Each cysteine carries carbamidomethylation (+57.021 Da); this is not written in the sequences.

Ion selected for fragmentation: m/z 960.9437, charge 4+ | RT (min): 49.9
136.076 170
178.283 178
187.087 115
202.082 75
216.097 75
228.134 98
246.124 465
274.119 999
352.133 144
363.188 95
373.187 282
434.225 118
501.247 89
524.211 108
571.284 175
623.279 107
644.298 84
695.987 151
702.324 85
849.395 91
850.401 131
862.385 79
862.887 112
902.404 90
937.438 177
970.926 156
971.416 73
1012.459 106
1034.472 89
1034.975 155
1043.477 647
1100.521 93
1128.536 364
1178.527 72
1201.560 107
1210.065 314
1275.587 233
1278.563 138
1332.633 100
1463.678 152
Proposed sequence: SWVQFNSNSQLMYGLPDSSHVGKHEYFMHATDK, 99%
Elemental formula: C171H246N46O52S2; Calculated mass: 3839.7461 Da; Share of listed intensity explained: 85%; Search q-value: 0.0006; Protein match: Dystroglycan 1 (DAG1, Q14118); Taxon: Homo sapiens; Order not shown by the fragments: S1-W2, F5-S7, N8-Q10, G14-L15, P16-D17, H20-V21, G22-K23, H24-E25, Y26-F27, T31-K33
Fragment assignments:
274.119 b_2
1043.477 y_18^2
246.124 a_2
1128.536 y_20^2
1210.065 y_21^2
373.187 b_3
1275.587 y_22^2
937.438 y_16^2
571.284 y_5
136.076 imm. Y
1034.975 y_18-NH3^2
1463.678 y_12
695.987 y_18^3
352.133 MYG internal
1278.563 y_10
850.401 y_14^2
434.225 y_4
524.211 PDSSH internal
1201.560 y_21-NH3^2
623.279 PDSSHV internal
1012.459 y_8
228.134 VQ internal
363.188 y_3
849.395 b_7
501.247 b_4
1034.472 y_18-H2O^2
702.324 y_6
216.097 SQ internal
202.082 NS internal
1178.527 b_10

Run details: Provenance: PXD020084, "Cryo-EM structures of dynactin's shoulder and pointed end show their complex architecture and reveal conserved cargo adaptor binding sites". The sample was sourced from Homo sapiens. Sample details: run type: fraction series; material: purified dynactin complex from brain; treatment: BS3 crosslinking; dose: 1.5 mM BS3; time: 2 hours crosslinking at 4 °C; extract: strong cation exchange crosslink enrichment; fraction: SCX fractions 24-27. Peptides were produced with trypsin as the protease. Recorded on Orbitrap Fusion Lumos.